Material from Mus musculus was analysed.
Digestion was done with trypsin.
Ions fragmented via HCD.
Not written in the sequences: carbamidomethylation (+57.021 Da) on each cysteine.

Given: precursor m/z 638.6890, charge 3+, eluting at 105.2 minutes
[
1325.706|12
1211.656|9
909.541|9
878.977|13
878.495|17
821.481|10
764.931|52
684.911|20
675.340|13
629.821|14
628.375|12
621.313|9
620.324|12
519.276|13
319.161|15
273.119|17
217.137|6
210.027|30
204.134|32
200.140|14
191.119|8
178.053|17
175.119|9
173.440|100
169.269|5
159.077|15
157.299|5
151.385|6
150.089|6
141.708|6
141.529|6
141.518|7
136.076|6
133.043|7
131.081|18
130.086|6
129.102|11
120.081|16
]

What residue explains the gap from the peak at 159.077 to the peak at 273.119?
A difference of 114.042 is observed; it matches asparagine (N), residue mass 114.043.

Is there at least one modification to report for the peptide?
No, nothing to report.

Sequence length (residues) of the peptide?
Peptide length = 18 residues.

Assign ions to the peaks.
y1-H2O+ (129.102), y1-NH3+ (130.086), a2+ (131.081), imm(C(cam)) (133.043), b2+ (159.077), y2+ (204.134), b3+ (273.119), y3+ (319.161), y5+ (519.276), y6+ (620.324), y12++ (628.375), y13++ (684.911), y14++ (764.931), y15++ (821.481), y16++ (878.495)

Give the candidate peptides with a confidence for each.
SANICIGRPVLLTSLDGK
Probability: 0.99

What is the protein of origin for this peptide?
ATPase family gene 2 protein homolog A (Afg2a, Q3UMC0), residues 76 to 93.

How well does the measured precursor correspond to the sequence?
Against the calculated m/z of 638.6874, the error is +2.5 ppm.

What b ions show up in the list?
b2 and b3.

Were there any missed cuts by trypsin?
None were missed.